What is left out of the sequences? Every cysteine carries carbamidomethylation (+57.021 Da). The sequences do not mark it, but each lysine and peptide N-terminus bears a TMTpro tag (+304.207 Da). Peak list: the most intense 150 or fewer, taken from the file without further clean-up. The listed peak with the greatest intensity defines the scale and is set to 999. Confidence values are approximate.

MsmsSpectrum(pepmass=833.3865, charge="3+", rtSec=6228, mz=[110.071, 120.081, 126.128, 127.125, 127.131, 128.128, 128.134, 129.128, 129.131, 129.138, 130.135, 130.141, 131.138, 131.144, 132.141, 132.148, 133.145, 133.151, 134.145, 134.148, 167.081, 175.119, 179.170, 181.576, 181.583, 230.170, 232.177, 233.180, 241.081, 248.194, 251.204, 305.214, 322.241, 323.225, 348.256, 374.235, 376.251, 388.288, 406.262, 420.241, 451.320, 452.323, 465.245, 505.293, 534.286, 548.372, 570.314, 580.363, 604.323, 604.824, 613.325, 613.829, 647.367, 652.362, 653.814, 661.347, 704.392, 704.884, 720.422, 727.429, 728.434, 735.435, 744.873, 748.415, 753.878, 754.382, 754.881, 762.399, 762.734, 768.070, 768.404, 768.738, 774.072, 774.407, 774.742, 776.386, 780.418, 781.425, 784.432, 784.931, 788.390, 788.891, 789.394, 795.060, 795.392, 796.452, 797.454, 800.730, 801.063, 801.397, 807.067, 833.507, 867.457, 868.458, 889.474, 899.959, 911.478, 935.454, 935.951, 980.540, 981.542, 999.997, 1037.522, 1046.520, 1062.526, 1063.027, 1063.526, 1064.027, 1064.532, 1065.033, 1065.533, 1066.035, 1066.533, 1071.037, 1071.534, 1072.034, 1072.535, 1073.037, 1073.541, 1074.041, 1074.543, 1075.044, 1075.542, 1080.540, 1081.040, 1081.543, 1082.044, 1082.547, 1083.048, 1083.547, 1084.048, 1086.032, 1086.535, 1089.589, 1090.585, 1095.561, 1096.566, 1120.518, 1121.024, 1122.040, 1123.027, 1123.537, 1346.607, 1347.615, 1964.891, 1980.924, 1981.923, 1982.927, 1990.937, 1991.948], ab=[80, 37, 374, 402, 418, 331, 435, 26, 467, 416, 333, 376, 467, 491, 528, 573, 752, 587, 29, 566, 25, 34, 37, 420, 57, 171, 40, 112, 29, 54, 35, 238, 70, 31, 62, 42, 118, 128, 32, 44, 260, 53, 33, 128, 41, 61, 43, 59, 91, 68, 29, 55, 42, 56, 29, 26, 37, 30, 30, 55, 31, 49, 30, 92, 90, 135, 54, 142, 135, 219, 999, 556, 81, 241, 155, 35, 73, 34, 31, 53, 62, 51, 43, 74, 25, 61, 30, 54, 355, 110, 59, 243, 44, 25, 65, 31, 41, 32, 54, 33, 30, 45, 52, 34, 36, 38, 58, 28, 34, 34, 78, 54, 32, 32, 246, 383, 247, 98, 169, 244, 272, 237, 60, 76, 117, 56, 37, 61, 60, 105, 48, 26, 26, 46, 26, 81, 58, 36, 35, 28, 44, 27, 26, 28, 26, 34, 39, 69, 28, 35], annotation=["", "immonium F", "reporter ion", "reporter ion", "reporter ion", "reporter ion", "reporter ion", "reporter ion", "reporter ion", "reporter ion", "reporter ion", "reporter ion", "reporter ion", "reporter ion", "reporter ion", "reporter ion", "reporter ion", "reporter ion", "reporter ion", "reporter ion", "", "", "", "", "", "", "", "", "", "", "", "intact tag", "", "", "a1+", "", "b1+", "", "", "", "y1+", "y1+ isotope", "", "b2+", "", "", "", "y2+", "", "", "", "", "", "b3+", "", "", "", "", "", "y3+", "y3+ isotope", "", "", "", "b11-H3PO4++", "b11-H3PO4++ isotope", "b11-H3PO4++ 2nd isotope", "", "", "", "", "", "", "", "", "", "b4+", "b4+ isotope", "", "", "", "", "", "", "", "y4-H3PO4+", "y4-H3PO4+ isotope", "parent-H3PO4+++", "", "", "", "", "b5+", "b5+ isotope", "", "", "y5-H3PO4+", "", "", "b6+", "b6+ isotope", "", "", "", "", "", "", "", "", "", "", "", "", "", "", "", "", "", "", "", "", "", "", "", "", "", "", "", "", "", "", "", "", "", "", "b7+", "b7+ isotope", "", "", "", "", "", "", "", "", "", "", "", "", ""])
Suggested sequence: AEFQSLDS[Phospho]RADS[Phospho]FEK, 99%
Theoretical neutral mass: 2497.1424 Da | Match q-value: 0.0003 | From protein: C-type lectin domain family 10 member A (Clec10a, P49300) | Residues: 81-95 | Organism: Mus musculus | Neutral mass: 2497.138 Da | Residues whose order the peaks leave open: S8-S12

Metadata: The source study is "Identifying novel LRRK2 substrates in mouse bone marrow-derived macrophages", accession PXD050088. The sample under study is from Mus musculus. Recorded for this sample: material: bone marrow-derived macrophages. The peptides come from proteins digested with trypsin. Setup: Orbitrap Eclipse, HCD.